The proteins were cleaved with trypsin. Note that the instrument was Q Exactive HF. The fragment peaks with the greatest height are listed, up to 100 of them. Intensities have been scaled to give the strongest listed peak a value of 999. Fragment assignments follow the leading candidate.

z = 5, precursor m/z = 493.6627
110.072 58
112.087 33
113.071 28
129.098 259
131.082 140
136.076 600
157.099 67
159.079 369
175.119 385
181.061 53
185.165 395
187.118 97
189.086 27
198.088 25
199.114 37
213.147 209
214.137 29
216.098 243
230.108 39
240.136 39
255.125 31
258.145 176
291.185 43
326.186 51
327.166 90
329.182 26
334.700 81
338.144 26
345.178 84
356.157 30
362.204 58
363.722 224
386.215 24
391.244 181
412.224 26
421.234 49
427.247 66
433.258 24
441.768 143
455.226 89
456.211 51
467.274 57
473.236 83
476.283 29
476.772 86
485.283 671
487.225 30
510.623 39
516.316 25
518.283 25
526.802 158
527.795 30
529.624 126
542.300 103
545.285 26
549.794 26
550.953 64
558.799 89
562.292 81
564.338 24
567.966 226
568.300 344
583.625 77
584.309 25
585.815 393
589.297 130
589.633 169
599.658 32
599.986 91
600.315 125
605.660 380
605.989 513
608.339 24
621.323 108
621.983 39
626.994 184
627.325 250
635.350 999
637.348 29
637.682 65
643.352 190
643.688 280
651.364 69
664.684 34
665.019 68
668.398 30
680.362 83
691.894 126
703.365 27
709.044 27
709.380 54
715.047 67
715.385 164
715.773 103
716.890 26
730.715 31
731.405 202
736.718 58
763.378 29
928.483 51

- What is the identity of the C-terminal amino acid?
  R = arginine.

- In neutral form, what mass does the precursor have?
  2463.277 Da, obtained as 5 × (m/z − 1.00728).

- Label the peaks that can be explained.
  175.119 y_1 +R; 291.185 y_4 2+ +HLR; 668.398 y_5 +S; 334.700 y_5 2+; 391.244 y_6 2+ +L; 441.768 y_7 2+ +T; 485.283 y_8 2+ +S; 558.799 y_9 2+ +M[Oxidation]; 550.953 y_13 3+; 589.297 y_14 3+ +D; 626.994 y_15 3+ +L; 664.684 y_16 3+ +L; 159.079 b_2 +TG; 258.145 b_3 +V; 345.178 b_4 +S; 473.236 b_5 +Q; 564.338 y_4-NH3; 651.364 y_5-NH3; 326.186 y_5-NH3 2+; 433.258 y_7-NH3 2+; 476.283 y_8-H2O 2+; 526.802 y_9-CH4SO 2+; 549.794 y_9-H2O 2+; 240.136 b_3-H2O; 327.166 b_4-H2O; 455.226 b_5-H2O; 456.211 b_5-NH3; 476.772 b_9-H2O 2+; 584.309 b_11-H2O 2+; 131.082 a_2; 329.182 int(SQL); 487.225 int(DRTN); 110.072 imm H; 112.087 imm R-NH3; 136.076 imm Y; 589.633 y_14 3+ isotope; 627.325 y_15 3+ isotope; 665.019 y_16 3+ isotope

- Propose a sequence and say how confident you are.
  * TGVSQLLDRTNYM[Oxidation]STLSHLRR, probability 0.99